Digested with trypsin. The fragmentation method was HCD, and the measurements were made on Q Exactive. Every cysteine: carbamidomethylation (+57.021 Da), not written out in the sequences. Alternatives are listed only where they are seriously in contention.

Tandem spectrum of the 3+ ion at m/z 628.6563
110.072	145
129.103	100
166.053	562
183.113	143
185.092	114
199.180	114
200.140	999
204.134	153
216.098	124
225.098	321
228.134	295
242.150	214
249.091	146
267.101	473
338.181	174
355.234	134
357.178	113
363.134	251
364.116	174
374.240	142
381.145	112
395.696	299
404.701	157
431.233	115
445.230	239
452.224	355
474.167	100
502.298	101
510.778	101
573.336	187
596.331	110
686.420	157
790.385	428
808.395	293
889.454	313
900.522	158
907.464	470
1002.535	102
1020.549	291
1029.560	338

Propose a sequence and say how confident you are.
SHINPTGTVLLQLENTM[+15.9949]
Confidence: near certain, 99%

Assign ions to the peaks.
110.072 imm H | 166.053 y1 | 200.140 int IN-CO | 216.098 int NT | 225.098 b2 | 228.134 int IN | 242.150 int LQ | 249.091 y2-H2O | 267.101 y2 | 338.181 b3 | 355.234 int LLQ | 357.178 int LEN | 363.134 y3-H2O | 364.116 y3-NH3 | 381.145 y3 | 395.696 b8-H2O++ | 404.701 b8++ | 445.230 b9-H2O++ | 452.224 b4 | 510.778 b10++ | 790.385 b8-H2O | 808.395 b8 | 889.454 b9-H2O | 907.464 b9 | 1002.535 b10-H2O | 1020.549 b10

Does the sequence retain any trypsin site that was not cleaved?
It has none.

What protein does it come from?
Alpha-galactosidase A (GLA, P06280), residues 405 to 421.

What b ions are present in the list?
b2, b3, b4, b8, b9 and b10.